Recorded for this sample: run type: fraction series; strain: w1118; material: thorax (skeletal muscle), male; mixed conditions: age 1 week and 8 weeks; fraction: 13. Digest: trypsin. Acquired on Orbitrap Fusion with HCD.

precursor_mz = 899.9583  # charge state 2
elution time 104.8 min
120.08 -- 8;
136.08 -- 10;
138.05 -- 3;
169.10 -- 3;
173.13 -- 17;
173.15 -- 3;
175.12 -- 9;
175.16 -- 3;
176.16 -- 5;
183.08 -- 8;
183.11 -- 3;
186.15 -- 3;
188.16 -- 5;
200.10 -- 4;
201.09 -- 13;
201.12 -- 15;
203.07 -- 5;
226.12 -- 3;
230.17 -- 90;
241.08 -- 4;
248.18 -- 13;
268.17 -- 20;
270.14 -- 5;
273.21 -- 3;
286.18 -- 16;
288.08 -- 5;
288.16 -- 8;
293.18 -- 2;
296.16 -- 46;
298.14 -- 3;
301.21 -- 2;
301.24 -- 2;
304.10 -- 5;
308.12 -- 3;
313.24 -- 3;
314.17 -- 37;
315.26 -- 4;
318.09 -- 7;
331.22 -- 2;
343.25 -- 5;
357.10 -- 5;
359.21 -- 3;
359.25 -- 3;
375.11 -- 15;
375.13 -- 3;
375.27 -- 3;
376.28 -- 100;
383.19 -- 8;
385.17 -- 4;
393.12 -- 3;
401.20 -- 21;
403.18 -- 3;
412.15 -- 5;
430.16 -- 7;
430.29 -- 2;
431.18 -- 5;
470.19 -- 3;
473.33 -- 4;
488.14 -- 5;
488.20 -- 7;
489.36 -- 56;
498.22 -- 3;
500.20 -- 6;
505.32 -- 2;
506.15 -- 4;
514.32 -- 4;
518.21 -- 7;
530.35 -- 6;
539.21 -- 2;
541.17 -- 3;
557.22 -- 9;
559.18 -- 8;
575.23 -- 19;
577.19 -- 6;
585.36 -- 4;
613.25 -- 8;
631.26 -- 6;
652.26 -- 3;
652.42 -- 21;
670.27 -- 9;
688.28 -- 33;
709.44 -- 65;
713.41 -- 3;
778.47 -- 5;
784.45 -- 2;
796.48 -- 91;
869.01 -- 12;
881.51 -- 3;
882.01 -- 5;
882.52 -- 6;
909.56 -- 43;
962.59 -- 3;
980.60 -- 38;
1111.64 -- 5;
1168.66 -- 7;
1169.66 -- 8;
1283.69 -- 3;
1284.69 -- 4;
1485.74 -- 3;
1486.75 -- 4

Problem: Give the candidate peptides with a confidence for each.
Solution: {"[Acetyl]-ASISDDGMALSGYLK[TMT6plex]": 0.99}

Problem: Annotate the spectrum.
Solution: 136.08 -> imm(Y); 173.13 -> int SI-CO; 183.08 -> b2-H2O; 183.11 -> int SI-H2O; 201.09 -> b2; 201.12 -> int SI; 203.07 -> int SD; 230.17 -> cleaved tag; 270.14 -> int SIS-H2O; 286.18 -> a3; 288.08 -> int DDG; 288.16 -> int SIS; 296.16 -> b3-H2O; 304.10 -> int DGM; 308.12 -> int SGY; 314.17 -> b3; 318.09 -> int SDD; 359.25 -> y1-NH3; 375.11 -> int SDDG; 375.13 -> int DGMA; 376.28 -> y1; 383.19 -> b4-H2O; 401.20 -> b4; 403.18 -> int SISD; 431.18 -> int ISDD; 489.36 -> y2; 498.22 -> b5-H2O; 613.25 -> b6-H2O; 631.26 -> b6; 652.42 -> y3; 670.27 -> b7-H2O; 688.28 -> b7; 709.44 -> y4; 778.47 -> y5-H2O; 796.48 -> y5; 909.56 -> y6; 962.59 -> y7-H2O; 980.60 -> y7; 1111.64 -> y8; 1168.66 -> y9; 1169.66 -> y9 isotope; 1283.69 -> y10; 1284.69 -> y10 isotope; 1485.74 -> y12; 1486.75 -> y12 isotope

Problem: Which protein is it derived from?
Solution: Insulin receptor substrate 1 (chico, Q9XTN2), residues 2 to 16.

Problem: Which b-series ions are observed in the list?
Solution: b2, b3, b4, b6 and b7.

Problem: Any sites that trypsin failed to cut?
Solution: No.